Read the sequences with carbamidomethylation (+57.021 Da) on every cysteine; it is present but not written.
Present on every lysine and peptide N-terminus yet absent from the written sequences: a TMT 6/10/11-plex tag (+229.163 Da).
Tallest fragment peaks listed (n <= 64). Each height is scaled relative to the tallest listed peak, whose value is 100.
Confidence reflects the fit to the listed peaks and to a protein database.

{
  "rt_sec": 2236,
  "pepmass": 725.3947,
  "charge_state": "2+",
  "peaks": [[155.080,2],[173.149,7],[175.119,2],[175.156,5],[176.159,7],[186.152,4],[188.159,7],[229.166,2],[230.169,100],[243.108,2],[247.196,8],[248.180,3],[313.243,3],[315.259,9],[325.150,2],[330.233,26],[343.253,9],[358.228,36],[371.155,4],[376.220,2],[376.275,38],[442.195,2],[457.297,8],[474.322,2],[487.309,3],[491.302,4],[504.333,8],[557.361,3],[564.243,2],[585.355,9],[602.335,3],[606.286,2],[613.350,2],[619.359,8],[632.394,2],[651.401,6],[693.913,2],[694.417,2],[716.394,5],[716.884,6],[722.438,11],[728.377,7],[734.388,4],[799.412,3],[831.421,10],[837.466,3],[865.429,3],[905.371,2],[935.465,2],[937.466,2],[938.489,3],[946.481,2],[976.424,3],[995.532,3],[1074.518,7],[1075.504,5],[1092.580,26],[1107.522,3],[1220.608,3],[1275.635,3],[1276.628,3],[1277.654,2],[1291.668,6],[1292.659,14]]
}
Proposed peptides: {"LNQMDQDK": "99%"}
Mods: only the fixed ones; Elemental formula: C55[13C]8H106N14[15N]2O20S; Precursor error: +3.4 ppm; Explained intensity: 46%; Bond coverage: 7 of 7; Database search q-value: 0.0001; Residues the ladder does not order: none
Identified fragments:
230.17 → intact tag
315.26 → a1
343.25 → b1
376.28 → y1
457.30 → b2
491.30 → y2
557.36 → a3
585.36 → b3
602.34 → y3-NH3
619.36 → y3
716.39 → b4
716.88 → parent-NH3^2+
734.39 → y4
831.42 → b5
865.43 → y5
1107.52 → y7

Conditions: Species listed for the study: Homo sapiens and Mus musculus. Sample conditions: method: TMT isobaric labelling, high pH reversed-phase fractionation, nanoLC-MS/MS DDA; fraction: fraction 11. Protease: trypsin. Method used for fragmentation: HCD.